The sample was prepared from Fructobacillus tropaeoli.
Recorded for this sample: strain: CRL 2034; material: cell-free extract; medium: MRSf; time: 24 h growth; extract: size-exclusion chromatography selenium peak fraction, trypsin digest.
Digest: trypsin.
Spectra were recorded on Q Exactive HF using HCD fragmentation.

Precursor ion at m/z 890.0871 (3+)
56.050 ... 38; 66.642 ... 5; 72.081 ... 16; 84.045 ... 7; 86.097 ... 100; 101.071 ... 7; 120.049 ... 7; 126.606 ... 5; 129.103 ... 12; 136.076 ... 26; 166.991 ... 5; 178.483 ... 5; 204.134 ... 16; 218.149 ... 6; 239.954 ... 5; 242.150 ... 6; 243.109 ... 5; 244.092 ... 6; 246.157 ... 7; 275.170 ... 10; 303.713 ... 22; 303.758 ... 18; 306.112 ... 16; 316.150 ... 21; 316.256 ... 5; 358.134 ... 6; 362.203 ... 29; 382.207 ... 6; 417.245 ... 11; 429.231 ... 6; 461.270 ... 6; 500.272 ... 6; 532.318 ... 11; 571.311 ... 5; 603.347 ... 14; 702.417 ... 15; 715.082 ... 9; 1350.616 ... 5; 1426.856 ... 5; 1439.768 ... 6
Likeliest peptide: TGM[Oxidation]PDLSDDQISGYDNQIVAAVSAGK
Assignment confidence: fairly high, 90%
Competing matches: none close
Modified residues: oxidation on M3
Theoretical neutral mass: 2667.2334 Da
Precursor mass error: +2.3 ppm
Intensity explained: 60%
Cleavages seen: 8 of 25
Neutral mass: 2667.239 Da
Annotated peaks: {"Imm-V": 72.081, "Imm-Q-NH3": 84.045, "Imm-L/I": 86.097, "Imm-Q": 101.071, "y1-H2O": 129.103, "Imm-Y": 136.076, "y2": 204.134, "internal QI": 242.150, "internal NQ": 243.109, "internal DQ": 244.092, "y3": 275.170, "b3": 306.112, "internal DNQ": 358.134, "y4": 362.203, "y5": 461.270, "y6": 532.318, "y7": 603.347, "y8": 702.417}
Likely interfering peptide: SDLLAAYSDSDLIAQAK [z=2] - y2 218.149, b3 316.150, y4 417.245, b5 500.272, b6 571.311